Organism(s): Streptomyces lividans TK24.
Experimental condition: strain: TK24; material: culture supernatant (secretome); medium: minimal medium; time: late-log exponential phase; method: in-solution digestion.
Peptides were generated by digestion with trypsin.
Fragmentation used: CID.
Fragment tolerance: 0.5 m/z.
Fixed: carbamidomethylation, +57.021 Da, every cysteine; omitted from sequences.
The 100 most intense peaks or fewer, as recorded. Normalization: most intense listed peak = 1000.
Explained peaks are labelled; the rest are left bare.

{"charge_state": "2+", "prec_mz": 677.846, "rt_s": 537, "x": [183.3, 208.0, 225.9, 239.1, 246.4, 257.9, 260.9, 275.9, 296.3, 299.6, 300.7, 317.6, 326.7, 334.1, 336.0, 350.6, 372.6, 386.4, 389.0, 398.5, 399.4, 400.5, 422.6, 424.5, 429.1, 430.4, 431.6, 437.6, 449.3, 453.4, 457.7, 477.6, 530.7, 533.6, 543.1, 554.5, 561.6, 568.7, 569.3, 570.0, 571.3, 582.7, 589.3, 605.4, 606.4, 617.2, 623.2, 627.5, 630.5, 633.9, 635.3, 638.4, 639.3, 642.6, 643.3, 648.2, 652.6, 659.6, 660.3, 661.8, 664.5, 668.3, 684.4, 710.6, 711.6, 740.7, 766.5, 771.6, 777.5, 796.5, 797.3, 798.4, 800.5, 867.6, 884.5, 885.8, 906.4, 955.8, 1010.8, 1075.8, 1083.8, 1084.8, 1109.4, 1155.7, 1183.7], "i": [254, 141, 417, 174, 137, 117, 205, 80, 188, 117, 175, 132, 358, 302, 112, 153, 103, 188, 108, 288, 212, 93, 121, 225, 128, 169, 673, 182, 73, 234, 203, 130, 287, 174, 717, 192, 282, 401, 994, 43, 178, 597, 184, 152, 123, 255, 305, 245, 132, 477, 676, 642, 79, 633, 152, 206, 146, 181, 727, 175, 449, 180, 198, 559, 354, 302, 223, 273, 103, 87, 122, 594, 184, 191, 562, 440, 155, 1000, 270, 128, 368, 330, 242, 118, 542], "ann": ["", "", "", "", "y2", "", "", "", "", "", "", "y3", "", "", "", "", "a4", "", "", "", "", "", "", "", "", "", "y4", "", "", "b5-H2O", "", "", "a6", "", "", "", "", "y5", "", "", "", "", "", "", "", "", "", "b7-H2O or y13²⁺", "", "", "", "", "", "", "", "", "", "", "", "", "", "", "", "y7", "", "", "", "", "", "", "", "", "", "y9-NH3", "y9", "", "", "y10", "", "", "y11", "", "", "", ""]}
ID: TAVQASSAAHNAAR, 99%
Elemental formula: C54H91N21O20
Monoisotopic mass: 1353.6749 Da
Matched intensity: 21%
Bonds covered: 8 of 13
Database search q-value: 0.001
From protein: Secreted protein (SLIV_07145, A0ABM5QX61)
Position in protein: 321-334
Measured neutral mass: 1353.677 Da
Order not shown by the fragments: T1-V3, A13-R14